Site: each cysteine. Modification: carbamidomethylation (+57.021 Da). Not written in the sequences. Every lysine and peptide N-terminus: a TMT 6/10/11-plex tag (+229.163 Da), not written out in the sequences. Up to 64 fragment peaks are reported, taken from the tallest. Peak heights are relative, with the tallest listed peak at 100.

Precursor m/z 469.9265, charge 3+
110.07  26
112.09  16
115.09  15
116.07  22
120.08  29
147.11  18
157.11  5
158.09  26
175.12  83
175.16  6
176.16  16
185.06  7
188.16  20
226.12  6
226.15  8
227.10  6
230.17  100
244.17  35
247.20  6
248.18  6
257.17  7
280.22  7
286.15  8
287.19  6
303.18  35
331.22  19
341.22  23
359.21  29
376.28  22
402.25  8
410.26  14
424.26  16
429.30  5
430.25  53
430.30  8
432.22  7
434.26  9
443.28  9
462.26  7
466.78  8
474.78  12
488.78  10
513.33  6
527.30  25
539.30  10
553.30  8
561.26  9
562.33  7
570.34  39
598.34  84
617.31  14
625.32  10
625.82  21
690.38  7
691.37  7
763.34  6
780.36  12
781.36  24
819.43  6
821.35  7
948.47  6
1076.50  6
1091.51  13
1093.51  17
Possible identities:
1) KMEEEQR [almost certain, 99%]
Modifications: only the fixed ones
Calculated monoisotopic mass: 1406.7593 Da
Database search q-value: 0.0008
Protein: Telomerase RNA component interacting RNase (TRIR, Q9BQ61)
Taxon: Homo sapiens
Precursor neutral mass: 1406.758 Da
Ions assigned:
- 112.09: R-NH3 immonium
- 157.11: y_1-H2O
- 158.09: y_1-NH3
- 175.12: y_1
- 230.17: cleaved tag
- 286.15: y_2-NH3
- 303.18: y_2
- 424.26: b_3++
- 432.22: y_3
- 488.78: b_4++
- 553.30: b_5++
- 561.26: y_4
- 821.35: y_6

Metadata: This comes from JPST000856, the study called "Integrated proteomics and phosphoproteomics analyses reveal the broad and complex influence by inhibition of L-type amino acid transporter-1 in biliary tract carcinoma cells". The analysed material came from Homo sapiens. The protein sample was treated with trypsin for digestion. Instrument for these spectra: Q Exactive.